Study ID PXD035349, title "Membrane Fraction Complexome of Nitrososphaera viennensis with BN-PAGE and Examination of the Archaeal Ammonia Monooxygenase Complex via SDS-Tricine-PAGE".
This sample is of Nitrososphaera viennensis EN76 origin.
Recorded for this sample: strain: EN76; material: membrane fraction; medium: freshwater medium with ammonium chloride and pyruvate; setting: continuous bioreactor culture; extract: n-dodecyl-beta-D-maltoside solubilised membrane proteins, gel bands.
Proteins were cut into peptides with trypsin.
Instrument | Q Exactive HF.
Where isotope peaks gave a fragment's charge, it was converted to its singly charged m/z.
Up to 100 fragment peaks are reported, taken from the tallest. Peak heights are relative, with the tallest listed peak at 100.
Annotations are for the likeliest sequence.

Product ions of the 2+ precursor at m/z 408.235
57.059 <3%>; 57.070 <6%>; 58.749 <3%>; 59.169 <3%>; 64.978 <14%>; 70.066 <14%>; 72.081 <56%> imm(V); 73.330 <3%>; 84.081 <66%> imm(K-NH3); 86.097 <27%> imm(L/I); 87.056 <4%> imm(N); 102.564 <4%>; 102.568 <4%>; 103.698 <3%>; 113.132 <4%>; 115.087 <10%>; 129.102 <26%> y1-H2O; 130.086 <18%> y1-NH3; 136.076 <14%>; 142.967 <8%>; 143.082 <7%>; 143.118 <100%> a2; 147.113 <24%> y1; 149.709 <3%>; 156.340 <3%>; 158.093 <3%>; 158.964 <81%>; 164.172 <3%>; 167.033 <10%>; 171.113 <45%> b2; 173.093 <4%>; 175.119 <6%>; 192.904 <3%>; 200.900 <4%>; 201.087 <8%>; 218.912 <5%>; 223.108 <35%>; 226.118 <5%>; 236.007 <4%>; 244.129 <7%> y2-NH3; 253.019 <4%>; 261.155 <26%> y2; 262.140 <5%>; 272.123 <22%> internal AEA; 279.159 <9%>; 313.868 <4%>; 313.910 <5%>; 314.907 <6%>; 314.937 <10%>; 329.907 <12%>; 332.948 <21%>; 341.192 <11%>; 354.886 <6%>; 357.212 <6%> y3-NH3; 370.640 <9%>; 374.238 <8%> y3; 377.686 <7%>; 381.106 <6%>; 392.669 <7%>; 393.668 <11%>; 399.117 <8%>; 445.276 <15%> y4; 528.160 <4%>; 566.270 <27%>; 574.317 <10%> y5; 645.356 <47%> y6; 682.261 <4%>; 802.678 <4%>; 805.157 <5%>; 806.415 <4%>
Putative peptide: AVAEAINK
P(correct): 99%
PTMs: none; Formula: C35H62N10O12; Matched intensity: 52%; Bond coverage: 6 of 7; Precursor neutral mass: 814.455 Da